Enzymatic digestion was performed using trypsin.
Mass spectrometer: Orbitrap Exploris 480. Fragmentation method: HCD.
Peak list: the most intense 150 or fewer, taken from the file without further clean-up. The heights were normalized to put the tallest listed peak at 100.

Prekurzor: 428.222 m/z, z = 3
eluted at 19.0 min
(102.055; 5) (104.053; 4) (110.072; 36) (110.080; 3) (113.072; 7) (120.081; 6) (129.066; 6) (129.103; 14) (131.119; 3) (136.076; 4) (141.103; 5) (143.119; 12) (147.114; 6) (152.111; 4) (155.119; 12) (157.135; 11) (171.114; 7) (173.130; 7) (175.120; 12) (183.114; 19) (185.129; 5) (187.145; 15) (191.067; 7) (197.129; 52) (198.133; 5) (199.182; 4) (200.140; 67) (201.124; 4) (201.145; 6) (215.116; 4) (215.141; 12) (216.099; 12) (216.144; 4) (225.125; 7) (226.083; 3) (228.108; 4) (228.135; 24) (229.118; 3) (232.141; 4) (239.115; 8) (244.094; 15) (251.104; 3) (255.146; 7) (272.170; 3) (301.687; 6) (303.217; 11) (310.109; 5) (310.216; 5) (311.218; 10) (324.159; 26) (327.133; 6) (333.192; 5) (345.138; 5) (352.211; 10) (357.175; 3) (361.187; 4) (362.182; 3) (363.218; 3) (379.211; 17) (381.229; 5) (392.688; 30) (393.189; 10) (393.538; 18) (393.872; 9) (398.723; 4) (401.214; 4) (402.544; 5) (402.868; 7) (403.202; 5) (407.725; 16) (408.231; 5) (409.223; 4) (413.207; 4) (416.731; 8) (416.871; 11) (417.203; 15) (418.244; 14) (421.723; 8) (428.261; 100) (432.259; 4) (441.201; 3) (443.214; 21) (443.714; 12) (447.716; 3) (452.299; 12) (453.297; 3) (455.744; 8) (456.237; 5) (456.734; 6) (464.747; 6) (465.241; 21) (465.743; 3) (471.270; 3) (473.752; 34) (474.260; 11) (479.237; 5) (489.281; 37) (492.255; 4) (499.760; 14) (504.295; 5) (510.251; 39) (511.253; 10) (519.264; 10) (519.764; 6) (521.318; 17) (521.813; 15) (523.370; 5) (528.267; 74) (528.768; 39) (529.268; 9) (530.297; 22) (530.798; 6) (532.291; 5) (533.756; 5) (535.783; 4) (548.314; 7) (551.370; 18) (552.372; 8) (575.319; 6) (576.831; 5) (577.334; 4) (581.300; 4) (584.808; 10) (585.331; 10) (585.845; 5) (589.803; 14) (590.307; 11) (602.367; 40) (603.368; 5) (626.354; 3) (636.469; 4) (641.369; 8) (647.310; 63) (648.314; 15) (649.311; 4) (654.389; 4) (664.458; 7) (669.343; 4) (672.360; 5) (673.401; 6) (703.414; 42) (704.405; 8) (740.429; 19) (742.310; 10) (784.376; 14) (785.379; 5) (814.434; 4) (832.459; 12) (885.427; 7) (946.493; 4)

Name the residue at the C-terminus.
Arginine, symbol R.

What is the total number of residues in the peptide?
Residue count: 11.

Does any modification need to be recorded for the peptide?
No, there is none to report.

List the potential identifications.
NLGLTHHMFGR
Estimated probability: 0.99
Runners-up: nothing close

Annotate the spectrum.
y(1)+ at 175.120, y(2)+ at 232.141, y(3)+ at 379.211, y(4)+ at 510.251, y(5)+ at 647.310, y(5)++ at 324.159, y(6)+ at 784.376, y(6)++ at 392.688, y(7)+ at 885.427, y(7)++ at 443.214, y(8)++ at 499.760, y(9)++ at 528.267, y(10)++ at 584.808, b(2)+ at 228.135, y(2)-NH3+ at 215.116, y(3)-NH3+ at 362.182, y(9)-H2O++ at 519.264, a(2)+ at 200.140, int GLTH at 409.223, immonium M at 104.053, immonium H at 110.072, immonium F at 120.081, a(2)+ M+1 at 201.145, y(6)++ M+1 at 393.189, y(7)++ M+1 at 443.714, y(4)+ M+1 at 511.253, y(9)-H2O++ M+1 at 519.764, y(9)++ M+1 at 528.768, y(9)++ M+2 at 529.268, y(5)+ M+1 at 648.314, y(6)+ M+1 at 785.379

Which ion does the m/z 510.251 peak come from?
Identity of m/z 510.251: y(4)+ - the last 4 residues (MFGR), charge 1+.

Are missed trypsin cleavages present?
Zero missed sites.

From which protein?
sulfate adenylyltransferase (SAMN02745219_03055, A0A1M6L4S9, Desulfofundulus thermosubterraneus), residues 289 to 299.